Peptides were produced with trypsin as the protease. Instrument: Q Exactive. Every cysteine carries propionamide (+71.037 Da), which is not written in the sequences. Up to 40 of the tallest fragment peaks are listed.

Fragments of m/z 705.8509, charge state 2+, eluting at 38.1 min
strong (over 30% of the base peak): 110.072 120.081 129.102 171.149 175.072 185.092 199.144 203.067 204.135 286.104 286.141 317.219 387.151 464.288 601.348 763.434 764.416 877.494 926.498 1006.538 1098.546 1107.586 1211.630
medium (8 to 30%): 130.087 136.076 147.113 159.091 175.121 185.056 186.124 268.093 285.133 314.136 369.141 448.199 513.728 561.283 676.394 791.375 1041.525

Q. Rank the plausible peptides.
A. DSTTELYHFIGK
Probability: 99%

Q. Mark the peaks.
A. {"147.11": "y1", "204.14": "y2", "317.22": "y3", "464.29": "y4", "601.35": "y5", "764.42": "y6", "877.49": "y7", "1006.54": "y8", "1107.59": "y9", "203.07": "b2", "129.10": "y1-H2O", "130.09": "y1-NH3", "186.12": "y2-H2O", "185.06": "b2-H2O", "286.10": "b3-H2O", "387.15": "b4-H2O", "175.07": "a2", "285.13": "internal HF", "448.20": "internal YHF", "561.28": "internal LYHF", "110.07": "imm. H", "120.08": "imm. F", "136.08": "imm. Y"}

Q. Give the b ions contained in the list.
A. b2.

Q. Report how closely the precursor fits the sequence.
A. By calculation the m/z is 705.8486, which means an error of +3.2 ppm.